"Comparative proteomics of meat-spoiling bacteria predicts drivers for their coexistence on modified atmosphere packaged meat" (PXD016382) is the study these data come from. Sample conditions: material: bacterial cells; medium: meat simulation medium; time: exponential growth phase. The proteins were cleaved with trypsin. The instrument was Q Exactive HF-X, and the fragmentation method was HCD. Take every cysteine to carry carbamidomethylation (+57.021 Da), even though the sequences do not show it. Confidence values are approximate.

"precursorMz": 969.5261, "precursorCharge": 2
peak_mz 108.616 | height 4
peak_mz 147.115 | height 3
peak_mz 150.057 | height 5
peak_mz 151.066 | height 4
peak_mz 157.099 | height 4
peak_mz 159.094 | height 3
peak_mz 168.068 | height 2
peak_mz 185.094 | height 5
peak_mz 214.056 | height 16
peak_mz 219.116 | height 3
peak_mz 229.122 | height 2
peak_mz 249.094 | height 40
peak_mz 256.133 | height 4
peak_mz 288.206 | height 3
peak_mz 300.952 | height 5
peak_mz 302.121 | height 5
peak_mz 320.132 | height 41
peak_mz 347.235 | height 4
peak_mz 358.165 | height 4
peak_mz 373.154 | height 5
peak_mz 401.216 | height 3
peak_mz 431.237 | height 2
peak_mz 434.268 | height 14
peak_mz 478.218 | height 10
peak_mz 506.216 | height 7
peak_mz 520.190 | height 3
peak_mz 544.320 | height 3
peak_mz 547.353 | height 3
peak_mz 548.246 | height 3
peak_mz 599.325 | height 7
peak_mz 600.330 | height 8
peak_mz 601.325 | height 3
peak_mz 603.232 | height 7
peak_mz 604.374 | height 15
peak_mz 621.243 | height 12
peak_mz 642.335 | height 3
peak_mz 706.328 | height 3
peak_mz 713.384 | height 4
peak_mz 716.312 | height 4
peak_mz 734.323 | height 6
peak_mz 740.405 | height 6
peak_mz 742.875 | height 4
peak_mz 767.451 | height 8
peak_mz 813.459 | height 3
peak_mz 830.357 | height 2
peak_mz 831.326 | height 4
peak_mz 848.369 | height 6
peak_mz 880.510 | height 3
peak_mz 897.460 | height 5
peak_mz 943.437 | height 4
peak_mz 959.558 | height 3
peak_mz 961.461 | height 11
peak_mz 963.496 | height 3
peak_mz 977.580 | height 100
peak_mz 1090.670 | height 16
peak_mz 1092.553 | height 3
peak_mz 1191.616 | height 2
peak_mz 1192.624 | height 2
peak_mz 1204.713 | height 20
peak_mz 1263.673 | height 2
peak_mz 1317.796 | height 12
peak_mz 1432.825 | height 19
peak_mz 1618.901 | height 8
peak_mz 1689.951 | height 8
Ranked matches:
  TM(+15.99)AWDLNIPLYGISSLK: high
Monoisotopic mass: 1936.9968 Da | Mass error: +21.0 ppm | Bond coverage: 13 of 16 | Protein's organism: Brochothrix thermosphacta | Observed mass: 1937.038 Da | Residues whose order the peaks leave open: T1-M2, P9-L10, S15-L16
Ion assignments:
- 147.115: y1+ +K
- 347.235: y3+ +SL
- 434.268: y4+ +S
- 547.353: y5+ +I
- 604.374: y6+ +G
- 767.451: y7+ +Y
- 977.580: y9+ +PL
- 1090.670: y10+ +I
- 1204.713: y11+ +N
- 1317.796: y12+ +L
- 1432.825: y13+ +D
- 1618.901: y14+ +W
- 1689.951: y15+ +A
- 249.094: b2+ +TM(+15.99)
- 320.132: b3+ +A
- 506.216: b4+ +W
- 621.243: b5+ +D
- 734.323: b6+ +L
- 848.369: b7+ +N
- 961.461: b8+ +I
- 959.558: y9-H2O+
- 185.094: b2-CH4SO+
- 256.133: b3-CH4SO+
- 302.121: b3-H2O+
- 603.232: b5-H2O+
- 716.312: b6-H2O+
- 830.357: b7-H2O+
- 897.460: b8-CH4SO+
- 943.437: b8-H2O+
- 478.218: a4+
- 229.122: internal DL
- 373.154: internal AWD
- 431.237: internal PLYG
- 520.190: internal M(+15.99)AWD
- 544.320: internal PLYGI
- 159.094: imm. W